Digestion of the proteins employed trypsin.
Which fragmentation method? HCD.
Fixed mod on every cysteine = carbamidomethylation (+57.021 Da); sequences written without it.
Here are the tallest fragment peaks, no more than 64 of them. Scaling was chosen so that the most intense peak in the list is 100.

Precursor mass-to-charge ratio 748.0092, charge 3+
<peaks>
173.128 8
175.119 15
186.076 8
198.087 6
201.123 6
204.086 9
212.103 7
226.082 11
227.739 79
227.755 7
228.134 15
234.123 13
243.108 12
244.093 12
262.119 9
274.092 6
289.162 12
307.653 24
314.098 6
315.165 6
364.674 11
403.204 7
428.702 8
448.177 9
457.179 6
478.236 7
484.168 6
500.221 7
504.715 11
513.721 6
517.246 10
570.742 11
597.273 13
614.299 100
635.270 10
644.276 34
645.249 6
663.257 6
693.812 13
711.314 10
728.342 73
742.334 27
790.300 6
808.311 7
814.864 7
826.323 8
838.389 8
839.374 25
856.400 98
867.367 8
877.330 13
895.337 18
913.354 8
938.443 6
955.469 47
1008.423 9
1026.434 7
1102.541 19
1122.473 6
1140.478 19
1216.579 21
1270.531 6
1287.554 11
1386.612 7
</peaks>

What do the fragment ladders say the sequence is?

The precursor sits at m/z 748.0092 with charge 3+, so the neutral mass is 2241.006 Da.

y series, read from the C-terminus, beginning at water plus a proton (19.018):
y1 175.119: +156.101 = R
y2 289.162: +114.043 = N
y3 403.204: +114.042 = N
y4 517.246: +114.042 = N
y5 614.299: +97.053 = P
y6 728.342: +114.043 = N
y7 856.400: +128.058 = Q
y8 955.469: +99.069 = V
y9 1102.541: +147.072 = F
y10 1216.579: +114.038 = N
From the end of the y ladder to the whole peptide (MH+): 1025.43 = unidentified residues

In the b series, reading runs from the N-terminus and begins at a proton (1.007):
b2 244.093: +243.086 = possibly D + Q, or E + N, or G + W
b? 663.257: +419.164 = unidentified residues
b? 826.323: +163.066 = Y
b? 913.354: +87.031 = S
b? 1026.434: +113.080 = L/I
b? 1140.478: +114.044 = N
b? 1287.554: +147.076 = F
b? 1386.612: +99.058 = V

The steps fix [243.086][419.164]YSLNFVQNPNNNR, where a mass stands for residues that they leave open. I and L are not distinguished.

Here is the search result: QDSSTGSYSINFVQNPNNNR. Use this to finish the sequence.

243.086: QD, 243.086 by calculation
419.164: SSTGS, 419.165 by calculation
The peptide's calculated mass is 2241.005 Da.

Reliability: high, 99%
Ion assignments: 173.13: internal SI-CO | 175.12: y1 | 201.12: internal SI | 212.10: internal NP | 226.08: b2-H2O | 228.13: internal IN | 234.12: internal NF-CO | 243.11: internal QN | 244.09: b2 | 262.12: internal NF | 289.16: y2 | 307.65: y5^2 | 314.10: b3-NH3 | 315.17: internal SIN | 364.67: y6^2 | 403.20: y3 | 428.70: y7^2 | 478.24: y8^2 | 500.22: y4-NH3 | 517.25: y4 | 597.27: y5-NH3 | 614.30: y5 | 645.25: b7-H2O | 663.26: b7 | 711.31: y6-NH3 | 728.34: y6 | 742.33: precursor-NH3^3 | 808.31: b8-H2O | 826.32: b8 | 839.37: y7-NH3 | 856.40: y7 | 895.34: b9-H2O | 913.35: b9 | 938.44: y8-NH3 | 955.47: y8 | 1008.42: b10-H2O | 1026.43: b10 | 1102.54: y9 | 1122.47: b11-H2O | 1140.48: b11 | 1216.58: y10 | 1270.53: b12-NH3 | 1287.55: b12 | 1386.61: b13